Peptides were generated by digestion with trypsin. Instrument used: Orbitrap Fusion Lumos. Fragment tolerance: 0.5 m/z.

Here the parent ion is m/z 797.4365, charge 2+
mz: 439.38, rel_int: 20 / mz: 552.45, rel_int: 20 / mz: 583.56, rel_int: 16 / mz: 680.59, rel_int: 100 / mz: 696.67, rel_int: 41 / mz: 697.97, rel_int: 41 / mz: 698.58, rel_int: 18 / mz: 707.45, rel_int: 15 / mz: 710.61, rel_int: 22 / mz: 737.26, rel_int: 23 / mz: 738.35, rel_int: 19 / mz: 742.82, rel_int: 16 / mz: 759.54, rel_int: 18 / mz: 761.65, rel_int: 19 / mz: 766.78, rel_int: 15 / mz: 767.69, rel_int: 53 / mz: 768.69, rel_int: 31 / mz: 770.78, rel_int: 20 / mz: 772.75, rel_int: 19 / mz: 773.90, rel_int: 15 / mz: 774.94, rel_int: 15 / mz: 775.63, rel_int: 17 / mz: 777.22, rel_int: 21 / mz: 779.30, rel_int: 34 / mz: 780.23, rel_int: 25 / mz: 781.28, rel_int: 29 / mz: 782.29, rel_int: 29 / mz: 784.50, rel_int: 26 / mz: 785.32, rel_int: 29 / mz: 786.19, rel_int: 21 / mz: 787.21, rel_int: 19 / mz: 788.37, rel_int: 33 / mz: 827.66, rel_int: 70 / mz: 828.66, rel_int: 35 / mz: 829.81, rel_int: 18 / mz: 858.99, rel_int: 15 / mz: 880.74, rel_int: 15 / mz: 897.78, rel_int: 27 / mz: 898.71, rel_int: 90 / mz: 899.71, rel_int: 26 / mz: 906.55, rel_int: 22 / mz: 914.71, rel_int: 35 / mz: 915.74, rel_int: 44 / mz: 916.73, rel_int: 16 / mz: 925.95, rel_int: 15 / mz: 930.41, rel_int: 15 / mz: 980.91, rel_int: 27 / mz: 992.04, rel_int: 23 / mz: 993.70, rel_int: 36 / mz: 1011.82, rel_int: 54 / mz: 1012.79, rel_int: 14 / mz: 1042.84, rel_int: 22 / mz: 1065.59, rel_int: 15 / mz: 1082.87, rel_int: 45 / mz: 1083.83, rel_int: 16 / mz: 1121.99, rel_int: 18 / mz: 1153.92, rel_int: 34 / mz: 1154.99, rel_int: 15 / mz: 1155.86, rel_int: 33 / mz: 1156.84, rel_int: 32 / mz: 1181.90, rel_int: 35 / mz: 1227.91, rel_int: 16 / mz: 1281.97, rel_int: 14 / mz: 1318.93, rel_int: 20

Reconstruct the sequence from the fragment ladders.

The uncharged mass of the precursor at m/z 797.4365 (2+) is 1592.858 Da.

y ions in order from the C-terminus, measured from water plus a proton (19.018):
y? 439.38: +420.36 = an unread stretch
y? 552.45: +113.07 = L/I
y? 680.59: +128.14 = K/Q
y? 827.66: +147.07 = F
y? 898.71: +71.05 = A
y? 1011.82: +113.11 = L/I
y? 1082.87: +71.05 = A
y? 1153.92: +71.05 = A
y? 1281.97: +128.05 = K/Q
Last y ion to whole peptide (MH+): 311.90 = tentatively R + R

b ladder, starting at 1.007 for a proton, read from the N-terminus:
b? 583.56: +582.55 = an unread stretch
b? 696.67: +113.11 = L/I
b? 767.69: +71.02 = A
b? 914.71: +147.02 = F
b? 1042.84: +128.13 = K/Q
b? 1155.86: +113.02 = L/I
b? 1318.93: +163.07 = Y
Last b -> MH+ - H2O (whole peptide): 256.93 = possibly A + W, or E + K/Q, or R + T (order not shown)

Sequence with mass gaps: (311.90 Da)(K/Q)AALAF(K/Q)LY(256.93 Da). L stands for leucine or isoleucine, which have the same mass.

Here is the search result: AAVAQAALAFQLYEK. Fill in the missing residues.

Gap 311.90 -> AAVA (312.180)
Gap 256.93 -> EK (257.138)
Calculated mass 1592.856 Da; observed 1592.858 Da.

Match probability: 99%
Fragment annotation:
439.38	y3 +YEK
552.45	y4 +L
680.59	y5 +Q
827.66	y6 +F
898.71	y7 +A
1011.82	y8 +L
1082.87	y9 +A
1153.92	y10 +A
1281.97	y11 +Q
583.56	b7
696.67	b8 +L
767.69	b9 +A
914.71	b10 +F
1042.84	b11 +Q
1155.86	b12 +L
1318.93	b13 +Y
897.78	b10-NH3
788.37	prec-H2O++
768.69	b9 iso1
828.66	y6 iso1
899.71	y7 iso1
1012.79	y8 iso1
1083.83	y9 iso1
1154.99	y10 iso1